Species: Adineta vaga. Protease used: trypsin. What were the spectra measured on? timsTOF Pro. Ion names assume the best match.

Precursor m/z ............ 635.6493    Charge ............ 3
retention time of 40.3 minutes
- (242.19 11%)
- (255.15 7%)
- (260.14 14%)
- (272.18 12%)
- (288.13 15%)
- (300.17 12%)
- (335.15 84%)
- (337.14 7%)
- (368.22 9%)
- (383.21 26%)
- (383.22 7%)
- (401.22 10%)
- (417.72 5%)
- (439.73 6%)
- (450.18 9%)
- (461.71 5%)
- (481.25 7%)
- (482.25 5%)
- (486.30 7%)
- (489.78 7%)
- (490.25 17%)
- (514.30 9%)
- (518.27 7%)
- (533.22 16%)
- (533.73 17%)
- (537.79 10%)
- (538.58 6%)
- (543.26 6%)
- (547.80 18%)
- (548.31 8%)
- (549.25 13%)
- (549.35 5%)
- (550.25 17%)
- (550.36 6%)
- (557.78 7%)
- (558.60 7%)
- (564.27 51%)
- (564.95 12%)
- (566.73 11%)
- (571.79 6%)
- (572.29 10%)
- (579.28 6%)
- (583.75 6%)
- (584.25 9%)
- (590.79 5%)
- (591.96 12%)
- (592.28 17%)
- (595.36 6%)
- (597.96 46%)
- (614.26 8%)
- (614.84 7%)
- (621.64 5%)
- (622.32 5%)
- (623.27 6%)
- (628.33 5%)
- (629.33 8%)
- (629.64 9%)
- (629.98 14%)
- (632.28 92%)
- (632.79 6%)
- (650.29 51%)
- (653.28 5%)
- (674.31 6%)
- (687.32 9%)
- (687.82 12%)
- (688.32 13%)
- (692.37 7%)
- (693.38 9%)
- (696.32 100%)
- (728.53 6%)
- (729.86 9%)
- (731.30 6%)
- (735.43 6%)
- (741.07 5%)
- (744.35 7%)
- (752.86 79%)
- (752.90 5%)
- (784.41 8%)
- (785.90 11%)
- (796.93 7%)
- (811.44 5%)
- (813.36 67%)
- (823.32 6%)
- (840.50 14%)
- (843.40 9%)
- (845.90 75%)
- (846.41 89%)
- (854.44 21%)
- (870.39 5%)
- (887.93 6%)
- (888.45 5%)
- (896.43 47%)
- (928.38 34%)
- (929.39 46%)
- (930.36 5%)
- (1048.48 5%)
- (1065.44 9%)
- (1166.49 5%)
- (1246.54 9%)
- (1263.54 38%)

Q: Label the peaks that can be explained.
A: 335.15 = y2 +C(cam)R, 450.18 = y3 +D, 549.25 = y4 +V, 650.29 = y5 +T, 813.36 = y6 +Y, 928.38 = y7 +D, 1065.44 = y8 +H, 533.22 = y8^2+, 1166.49 = y9 +T, 583.75 = y9^2+, 1263.54 = y10 +P, 632.28 = y10^2+, 696.32 = y11^2+ +K, 752.86 = y12^2+ +L, 845.90 = y13^2+ +W, 564.27 = y13^3+, 896.43 = y14^2+ +T, 401.22 = b3 +ITW, 514.30 = b4 +L, 840.50 = b7 +KPT, 628.33 = b10^2+ +HDY, 785.90 = b13^2+ +TVD, 623.27 = y10-18^2+, 687.32 = y11-18^2+, 744.35 = y12-17^2+, 383.21 = b3-18, 537.79 = b9-18^2+, 629.64 = p-18^3+, 242.19 = LK internal, 260.14 = TW-28 internal, 272.18 = WL-28 internal, 288.13 = TW internal, 300.17 = WL internal, 614.26 = PTHDY internal, 533.73 = y8^2+ isotope, 584.25 = y9^2+ isotope, 629.98 = p-18^3+ isotope, 687.82 = y11-18^2+ isotope, 688.32 = y11-18^2+ 2nd isotope, 846.41 = y13^2+ isotope

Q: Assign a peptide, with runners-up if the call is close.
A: ITWLKPTHDYTVDC(cam)R
Probability: 99%
Also possible: none in contention